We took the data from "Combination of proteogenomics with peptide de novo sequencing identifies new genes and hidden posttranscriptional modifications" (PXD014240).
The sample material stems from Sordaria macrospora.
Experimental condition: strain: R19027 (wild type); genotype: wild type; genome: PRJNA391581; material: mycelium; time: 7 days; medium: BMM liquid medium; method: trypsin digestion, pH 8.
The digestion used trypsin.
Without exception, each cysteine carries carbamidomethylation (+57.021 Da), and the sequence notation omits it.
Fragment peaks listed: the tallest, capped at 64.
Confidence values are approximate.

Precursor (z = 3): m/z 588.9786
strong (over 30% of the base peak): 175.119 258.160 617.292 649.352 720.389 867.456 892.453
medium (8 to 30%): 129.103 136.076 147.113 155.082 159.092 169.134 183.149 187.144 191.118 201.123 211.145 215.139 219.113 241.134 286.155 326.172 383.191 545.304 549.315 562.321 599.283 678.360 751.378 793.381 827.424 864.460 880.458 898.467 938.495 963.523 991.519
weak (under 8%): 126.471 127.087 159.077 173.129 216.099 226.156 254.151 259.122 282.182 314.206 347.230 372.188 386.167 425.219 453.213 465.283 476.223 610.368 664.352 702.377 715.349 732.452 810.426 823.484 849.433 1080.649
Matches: {"GPVESFPLAFASSQTVK": 0.99}
Modifications: none | Calculated mass: 1763.9094 Da | Mass error: +2.6 ppm | Matched intensity: 57% | Backbone bonds with an ion: 11 of 16 | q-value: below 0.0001 | Protein's organism: Sordaria macrospora | Residues the ladder does not order: G1-P2, S5-F6, P7-L8, S13-Q14, T15-V16
Identified fragments: {"127.09": "a2", "129.10": "y1-H2O", "147.11": "y1", "155.08": "b2", "159.08": "internal AS", "173.13": "internal TV-CO", "183.15": "internal PL-CO", "191.12": "internal AF-CO", "201.12": "internal TV", "211.15": "internal PL", "216.10": "internal SQ", "219.11": "internal AF", "226.16": "a3", "254.15": "b3", "282.18": "internal PLA", "326.17": "internal PVE", "347.23": "y3", "383.19": "b4", "562.32": "y5", "599.28": "b6-H2O", "617.29": "b6", "649.35": "y6", "702.38": "y7-H2O", "720.39": "y7", "827.42": "b8", "867.46": "y8", "880.46": "b9-H2O", "898.47": "b9", "938.50": "y9"}